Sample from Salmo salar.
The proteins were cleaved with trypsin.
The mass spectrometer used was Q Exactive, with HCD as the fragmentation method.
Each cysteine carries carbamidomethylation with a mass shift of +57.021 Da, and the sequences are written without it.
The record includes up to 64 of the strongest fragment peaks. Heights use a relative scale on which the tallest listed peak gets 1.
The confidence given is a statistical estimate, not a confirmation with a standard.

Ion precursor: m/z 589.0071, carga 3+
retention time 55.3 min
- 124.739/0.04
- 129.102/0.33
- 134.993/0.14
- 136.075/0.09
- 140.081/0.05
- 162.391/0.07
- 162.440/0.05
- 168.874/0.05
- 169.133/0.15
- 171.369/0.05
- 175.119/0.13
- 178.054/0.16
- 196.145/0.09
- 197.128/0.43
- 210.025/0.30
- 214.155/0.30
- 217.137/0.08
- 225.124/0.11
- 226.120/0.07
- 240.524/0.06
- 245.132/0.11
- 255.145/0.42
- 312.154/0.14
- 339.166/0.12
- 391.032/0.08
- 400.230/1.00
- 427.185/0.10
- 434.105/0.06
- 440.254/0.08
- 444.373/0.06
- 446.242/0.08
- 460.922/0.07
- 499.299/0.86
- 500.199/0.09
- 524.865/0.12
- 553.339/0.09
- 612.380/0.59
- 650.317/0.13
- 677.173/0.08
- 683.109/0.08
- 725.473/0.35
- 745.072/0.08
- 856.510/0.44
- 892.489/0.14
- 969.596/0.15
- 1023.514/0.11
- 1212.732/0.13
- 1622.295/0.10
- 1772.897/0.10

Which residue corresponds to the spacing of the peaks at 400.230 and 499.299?
Observed difference: 99.069. Matching residue: valine (V). Residue mass: 99.068.

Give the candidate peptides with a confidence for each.
QLDPVDKIMLLVGAPR
Confidence in the match: almost certain, 99%

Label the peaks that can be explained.
175.119: y1+ +R | 400.230: y4+ +GAP | 499.299: y5+ +V | 612.380: y6+ +L | 725.473: y7+ +L | 856.510: y8+ +M | 969.596: y9+ +I | 255.145: y2-NH3+ | 225.124: b2-NH3+ | 339.166: b3-H2O+ | 650.317: b6-H2O+ | 892.489: b8-NH3+ | 1023.514: b9-NH3+ | 214.155: a2+ | 169.133: internal PV-CO | 197.128: internal PV | 217.137: internal IM-CO | 226.120: internal GAP | 245.132: internal IM | 312.154: internal DPV | 427.185: internal DPVD | 440.254: internal PVDK | 553.339: internal PVDKI